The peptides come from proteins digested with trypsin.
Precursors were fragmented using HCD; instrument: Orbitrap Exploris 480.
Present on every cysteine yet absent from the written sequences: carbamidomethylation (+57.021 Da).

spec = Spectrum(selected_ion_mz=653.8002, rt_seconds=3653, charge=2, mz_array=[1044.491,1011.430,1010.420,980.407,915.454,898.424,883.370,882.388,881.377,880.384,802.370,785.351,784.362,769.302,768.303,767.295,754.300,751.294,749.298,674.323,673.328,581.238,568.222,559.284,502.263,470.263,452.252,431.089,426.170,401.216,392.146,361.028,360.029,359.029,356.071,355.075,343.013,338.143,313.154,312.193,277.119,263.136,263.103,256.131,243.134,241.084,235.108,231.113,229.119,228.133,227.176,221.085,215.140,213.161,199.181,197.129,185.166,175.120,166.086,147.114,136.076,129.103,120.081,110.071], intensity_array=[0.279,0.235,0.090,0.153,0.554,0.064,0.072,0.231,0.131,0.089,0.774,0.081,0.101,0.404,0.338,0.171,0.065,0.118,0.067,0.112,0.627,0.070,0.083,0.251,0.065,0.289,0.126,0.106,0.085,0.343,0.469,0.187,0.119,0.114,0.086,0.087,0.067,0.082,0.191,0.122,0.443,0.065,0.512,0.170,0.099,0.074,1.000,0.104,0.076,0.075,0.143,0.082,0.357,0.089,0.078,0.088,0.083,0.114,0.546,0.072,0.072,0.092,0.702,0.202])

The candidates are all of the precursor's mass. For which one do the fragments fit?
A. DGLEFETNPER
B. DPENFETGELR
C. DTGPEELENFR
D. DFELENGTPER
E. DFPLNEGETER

DFELENGTPER, listed as D. Matched b and y ions by option: 2 for A, 1 for B, 1 for C, 10 for D and 3 for E.

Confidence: firm
Ion assignments:
| m/z | ion |
|---|---|
| 235.11 | a2 |
| 802.37 | y7 |
| 120.08 | imm(F) |
| 673.33 | y6 |
| 915.45 | y8 |
| 263.10 | b2 |
| 392.15 | b3 |
| 277.12 | int(FE) |
| 215.14 | int(EL-28) |
| 401.22 | y3 |
| 1044.49 | y9 |
| 559.28 | y5 |
| 256.13 | int(GTP) |
| 175.12 | y1 |
| 784.36 | y7-18 |
| 243.13 | int(EL) |
| 785.35 | y7-17 |
| 502.26 | y4 |
| 898.42 | y8-17 |